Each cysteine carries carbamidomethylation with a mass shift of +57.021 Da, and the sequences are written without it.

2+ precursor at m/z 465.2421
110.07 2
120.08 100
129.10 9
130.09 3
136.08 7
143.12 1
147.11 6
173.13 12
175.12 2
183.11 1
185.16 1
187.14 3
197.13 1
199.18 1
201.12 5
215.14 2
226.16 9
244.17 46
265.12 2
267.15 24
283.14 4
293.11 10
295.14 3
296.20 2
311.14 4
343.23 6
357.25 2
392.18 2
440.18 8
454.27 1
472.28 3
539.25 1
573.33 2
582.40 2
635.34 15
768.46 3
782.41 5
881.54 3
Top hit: FFYEVPK (99%)
Mods: none | Calculated monoisotopic mass: 928.4695 Da | Precursor mass error: +0.2 ppm | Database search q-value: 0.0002 | Termini: one end was not made by the enzyme | Residues whose order the peaks leave open: none
What each peak is:
147.11  y1
244.17  y2
343.23  y3
472.28  y4
635.34  y5
782.41  y6
295.14  b2
129.10  y1-H2O
130.09  y1-NH3
226.16  y2-H2O
454.27  y4-H2O
267.15  a2
197.13  int(VP)
265.12  int(YE-CO)
283.14  int(FY-CO)
293.11  int(YE)
311.14  int(FY)
392.18  int(YEV)
440.18  int(FYE)
539.25  int(FYEV)
120.08  imm. F
136.08  imm. Y

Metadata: Protein digestion was performed with trypsin. For these measurements the instrument was Orbitrap Exploris 480 and fragmentation was done by HCD.